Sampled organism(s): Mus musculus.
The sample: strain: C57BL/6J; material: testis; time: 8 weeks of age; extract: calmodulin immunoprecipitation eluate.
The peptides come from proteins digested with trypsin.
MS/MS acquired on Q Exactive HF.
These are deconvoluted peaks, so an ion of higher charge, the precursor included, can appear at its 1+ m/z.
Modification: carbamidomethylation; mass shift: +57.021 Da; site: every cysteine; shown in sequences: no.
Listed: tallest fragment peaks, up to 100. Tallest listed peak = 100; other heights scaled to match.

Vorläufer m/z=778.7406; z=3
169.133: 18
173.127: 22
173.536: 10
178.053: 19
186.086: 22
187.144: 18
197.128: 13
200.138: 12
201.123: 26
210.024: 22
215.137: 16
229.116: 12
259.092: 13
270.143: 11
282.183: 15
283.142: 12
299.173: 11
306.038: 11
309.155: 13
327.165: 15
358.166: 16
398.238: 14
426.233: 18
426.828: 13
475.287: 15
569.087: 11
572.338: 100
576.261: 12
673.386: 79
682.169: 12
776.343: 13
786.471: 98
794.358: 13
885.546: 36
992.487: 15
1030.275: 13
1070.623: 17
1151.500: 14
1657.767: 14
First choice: VTYTEAEVEELGQVLTPTQVK (prob. 0.90)
Modified residues: none | Elemental formula: C103H168N24O37 | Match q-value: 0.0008 | Protein match: Phosphatidylethanolamine-binding protein 2 (Pbp2, Q8VIN1) | Taxon: Mus musculus
Peak identities: {"a(2)": 173.127, "int. GQ": 186.086, "int. LT-CO": 187.144, "int. LT-H2O": 197.128, "b(2)": 201.123, "int. LT": 215.137, "int. EV": 229.116, "int. EE": 259.092, "int. LGQ": 299.173, "int. PTQ-H2O": 309.155, "int. PTQ": 327.165, "int. LGQV": 398.238, "int. PTQV": 426.233, "y(4)": 475.287, "y(5)": 572.338, "b(5)-H2O": 576.261, "y(6)": 673.386, "b(7)-H2O": 776.343, "y(7)": 786.471, "b(7)": 794.358, "y(8)": 885.546, "y(10)": 1070.623, "b(10)": 1151.500}